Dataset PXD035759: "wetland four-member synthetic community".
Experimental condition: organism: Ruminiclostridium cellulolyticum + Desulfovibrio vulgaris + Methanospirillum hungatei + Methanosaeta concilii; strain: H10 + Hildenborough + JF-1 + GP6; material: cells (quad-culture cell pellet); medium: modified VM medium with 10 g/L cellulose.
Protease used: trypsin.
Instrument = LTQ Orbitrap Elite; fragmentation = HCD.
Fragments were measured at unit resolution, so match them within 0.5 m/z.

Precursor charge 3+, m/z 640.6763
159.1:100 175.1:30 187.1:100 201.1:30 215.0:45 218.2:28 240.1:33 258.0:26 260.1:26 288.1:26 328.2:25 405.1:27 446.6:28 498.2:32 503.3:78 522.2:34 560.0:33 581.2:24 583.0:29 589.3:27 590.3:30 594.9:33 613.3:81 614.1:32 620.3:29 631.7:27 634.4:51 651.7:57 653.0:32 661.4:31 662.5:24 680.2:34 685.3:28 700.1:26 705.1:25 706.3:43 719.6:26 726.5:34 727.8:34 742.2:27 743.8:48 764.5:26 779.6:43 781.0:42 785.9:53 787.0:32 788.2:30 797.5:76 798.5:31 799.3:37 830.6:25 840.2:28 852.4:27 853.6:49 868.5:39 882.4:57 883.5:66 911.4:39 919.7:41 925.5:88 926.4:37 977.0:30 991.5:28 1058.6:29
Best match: VTVKPEVELGAYMGVEAK (confident, 99%)
Calculated monoisotopic mass: 1919.0074 Da
Precursor error: -0.2 ppm
Bonds covered: 9 of 17
Protein's organism: Ruminiclostridium cellulolyticum
Order not fixed by the main ion series: V3-E8, G14-E16, A17-K18
Fragment matches: 925.5 = y9, 503.3 = y5, 797.5 = y7, 882.4 = b8, 634.4 = y6, 868.5 = y8, 911.4 = y17²⁺, 926.4 = y9 13C, 798.5 = y7 13C, 201.1 = b2, 218.2 = y2